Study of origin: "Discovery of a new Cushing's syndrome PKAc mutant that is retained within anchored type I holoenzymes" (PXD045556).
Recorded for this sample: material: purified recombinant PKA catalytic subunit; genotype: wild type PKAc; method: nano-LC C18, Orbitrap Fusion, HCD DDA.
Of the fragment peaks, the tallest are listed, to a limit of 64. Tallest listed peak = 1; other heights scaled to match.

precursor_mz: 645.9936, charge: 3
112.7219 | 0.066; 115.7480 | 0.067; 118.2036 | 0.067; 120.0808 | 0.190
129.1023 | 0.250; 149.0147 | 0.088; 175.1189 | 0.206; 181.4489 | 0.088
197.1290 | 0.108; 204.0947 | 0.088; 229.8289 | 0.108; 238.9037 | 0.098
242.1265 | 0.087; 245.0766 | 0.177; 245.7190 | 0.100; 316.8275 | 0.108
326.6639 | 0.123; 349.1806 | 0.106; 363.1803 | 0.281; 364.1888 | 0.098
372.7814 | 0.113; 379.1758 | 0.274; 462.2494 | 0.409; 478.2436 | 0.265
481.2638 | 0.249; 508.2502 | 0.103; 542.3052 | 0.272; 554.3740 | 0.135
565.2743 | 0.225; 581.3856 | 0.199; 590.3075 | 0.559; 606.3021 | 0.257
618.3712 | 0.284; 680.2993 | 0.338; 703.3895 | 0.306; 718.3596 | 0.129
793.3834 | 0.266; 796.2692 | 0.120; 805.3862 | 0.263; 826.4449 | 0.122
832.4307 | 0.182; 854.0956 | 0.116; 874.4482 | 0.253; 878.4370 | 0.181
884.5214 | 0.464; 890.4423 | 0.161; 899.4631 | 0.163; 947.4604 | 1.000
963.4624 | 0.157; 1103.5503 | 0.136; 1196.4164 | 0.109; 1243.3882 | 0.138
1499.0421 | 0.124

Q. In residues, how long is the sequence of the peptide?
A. 17 residues long.

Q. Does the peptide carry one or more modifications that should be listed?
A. Yes, this peptide has oxidation on M7.

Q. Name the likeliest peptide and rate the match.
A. VPKDVFM(ox)GVDELQVGMR (99%)

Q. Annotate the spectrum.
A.
| m/z | ion |
|---|---|
| 947.46 | y8 |
| 590.31 | y5 |
| 462.25 | y4 |
| 703.39 | y6 |
| 363.18 | y3 |
| 175.12 | y1 |
| 120.08 | imm. F |
| 832.43 | y7 |
| 890.44 | b8 |
| 1103.55 | y10 |
| 826.44 | b8-64 |
| 197.13 | b2 |
| 364.19 | y3 13C |

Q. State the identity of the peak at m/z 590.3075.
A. The ion observed at m/z 590.3075 is y5. It represents the last 5 residues (QVGMR), charge 1+.

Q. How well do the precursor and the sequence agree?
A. m/z (calc) = 645.9937; error = -0.2 ppm.

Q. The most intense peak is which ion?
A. At m/z 947.4604 the ion is y8, which denotes the last 8 residues (DELQVGMR), charge 1+.